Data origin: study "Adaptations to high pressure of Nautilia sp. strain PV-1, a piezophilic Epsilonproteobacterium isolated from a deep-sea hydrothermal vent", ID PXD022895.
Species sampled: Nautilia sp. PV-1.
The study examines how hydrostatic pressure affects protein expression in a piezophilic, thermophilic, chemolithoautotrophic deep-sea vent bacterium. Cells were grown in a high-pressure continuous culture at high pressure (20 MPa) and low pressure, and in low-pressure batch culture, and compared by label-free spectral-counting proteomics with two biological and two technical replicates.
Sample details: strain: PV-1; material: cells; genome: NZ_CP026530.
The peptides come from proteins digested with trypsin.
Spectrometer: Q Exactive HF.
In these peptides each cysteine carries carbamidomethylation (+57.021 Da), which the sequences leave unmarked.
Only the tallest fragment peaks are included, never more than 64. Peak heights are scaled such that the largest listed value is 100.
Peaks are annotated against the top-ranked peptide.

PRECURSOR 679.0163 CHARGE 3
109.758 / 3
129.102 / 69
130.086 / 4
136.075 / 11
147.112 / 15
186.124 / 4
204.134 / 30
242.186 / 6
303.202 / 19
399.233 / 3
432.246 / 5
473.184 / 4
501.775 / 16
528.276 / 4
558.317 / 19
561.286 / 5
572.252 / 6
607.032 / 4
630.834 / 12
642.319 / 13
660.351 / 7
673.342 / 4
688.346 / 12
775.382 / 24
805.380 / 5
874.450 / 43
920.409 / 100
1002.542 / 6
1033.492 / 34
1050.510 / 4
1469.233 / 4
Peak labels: 147.11 y1 +K, 204.13 y2 +G, 303.20 y3 +V, 432.25 y4 +E, 561.29 y5 +E, 660.35 y6 +V, 775.38 y7 +D, 874.45 y8 +V, 1002.54 y9 +K, 501.78 y9^2+, 558.32 y10^2+ +L, 399.23 b3 +ERI, 528.28 b4 +E, 642.32 b5 +N, 805.38 b6 +Y, 920.41 b7 +D, 1033.49 b8 +L, 630.83 b10^2+ +KV, 688.35 b11^2+ +D, 129.10 y1-H2O, 130.09 y1-NH3, 186.12 y2-H2O, 673.34 precursor-NH3^3+, 242.19 internal LK, 473.18 internal DVEE, 136.08 immonium Y
Match: ERIENYDLKVDVEEVGK (0.99)
Elemental formula: C88H143N23O32
Monoisotopic mass: 2034.0269 Da
Matched intensity: 96%
Backbone bonds with an ion: 14 of 16
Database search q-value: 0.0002
Measured neutral mass: 2034.027 Da
Order not fixed by the main ion series: E1-I3